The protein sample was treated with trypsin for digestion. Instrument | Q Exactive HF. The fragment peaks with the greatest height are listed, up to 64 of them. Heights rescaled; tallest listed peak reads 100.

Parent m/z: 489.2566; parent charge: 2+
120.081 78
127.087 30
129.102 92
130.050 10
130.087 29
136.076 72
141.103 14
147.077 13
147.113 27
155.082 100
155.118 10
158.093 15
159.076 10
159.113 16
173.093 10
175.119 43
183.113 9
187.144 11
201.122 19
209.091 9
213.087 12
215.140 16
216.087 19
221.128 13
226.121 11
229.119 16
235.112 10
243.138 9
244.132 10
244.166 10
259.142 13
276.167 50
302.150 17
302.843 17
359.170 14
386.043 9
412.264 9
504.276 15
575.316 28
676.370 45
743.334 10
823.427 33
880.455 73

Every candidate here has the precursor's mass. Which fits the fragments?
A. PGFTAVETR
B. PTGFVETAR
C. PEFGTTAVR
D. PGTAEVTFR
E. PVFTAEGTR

The answer is PGFTAVETR, option A.

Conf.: 99%
Explained peaks: y1 +R 175.119, y2 +T 276.167, y4 +VE 504.276, y5 +A 575.316, y6 +T 676.370, y7 +F 823.427, y8 +G 880.455, b2 +PG 155.082, b3 +F 302.150, y1-NH3 158.093, y2-NH3 259.142, y4-NH3++ 244.132, a2 127.087, int TA 173.093, int VE-CO 201.122, int VE 229.119, immonium F 120.081